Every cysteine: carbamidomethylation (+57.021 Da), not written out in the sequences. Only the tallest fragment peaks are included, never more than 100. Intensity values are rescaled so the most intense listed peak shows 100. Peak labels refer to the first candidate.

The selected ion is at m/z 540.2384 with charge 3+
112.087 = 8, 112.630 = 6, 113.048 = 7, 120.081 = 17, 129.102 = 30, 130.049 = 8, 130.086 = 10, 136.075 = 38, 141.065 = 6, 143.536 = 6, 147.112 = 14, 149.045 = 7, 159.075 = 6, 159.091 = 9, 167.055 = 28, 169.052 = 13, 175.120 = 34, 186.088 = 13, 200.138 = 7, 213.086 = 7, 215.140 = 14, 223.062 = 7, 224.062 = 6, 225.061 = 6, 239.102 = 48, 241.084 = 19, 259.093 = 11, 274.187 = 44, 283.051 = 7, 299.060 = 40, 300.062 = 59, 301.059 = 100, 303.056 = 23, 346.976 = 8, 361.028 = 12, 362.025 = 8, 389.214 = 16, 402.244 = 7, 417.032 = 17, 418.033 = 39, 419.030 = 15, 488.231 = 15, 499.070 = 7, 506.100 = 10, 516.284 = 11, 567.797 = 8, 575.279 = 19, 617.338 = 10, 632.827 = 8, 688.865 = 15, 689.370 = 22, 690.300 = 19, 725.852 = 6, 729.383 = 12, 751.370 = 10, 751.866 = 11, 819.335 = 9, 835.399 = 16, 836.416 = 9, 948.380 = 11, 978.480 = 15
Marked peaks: 175.120 is y1 +R; 274.187 is y2 +V; 389.214 is y3 +D; 575.279 is y5 +GE; 690.300 is y6 +D; 819.335 is y7 +E; 948.380 is y8 +E; 186.088 is b2 +GQ; 112.087 is immonium R-NH3; 159.091 is immonium W
Plausible peptides:
- GQGWLEEEDGEDVR, probability 99%
Matched intensity: 18%
Source protein: Myosin light chain kinase, smooth muscle (MYLK, Q15746)
Location: 857-870

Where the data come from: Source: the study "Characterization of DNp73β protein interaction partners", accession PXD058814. Taxon: Homo sapiens. The study characterises the protein interaction partners of the p73 isoform DNp73beta. Saos-2 osteosarcoma cells were transduced with adenoviral vectors expressing DNp73beta, and co-immunoprecipitates were analysed by LC-MS/MS against control pull-downs, in two separate measurement batches. Sample conditions: strain: Saos-2; material: cells; extract: co-immunoprecipitate. Proteolysis was carried out with trypsin. Spectra were recorded on Q Exactive HF using HCD fragmentation.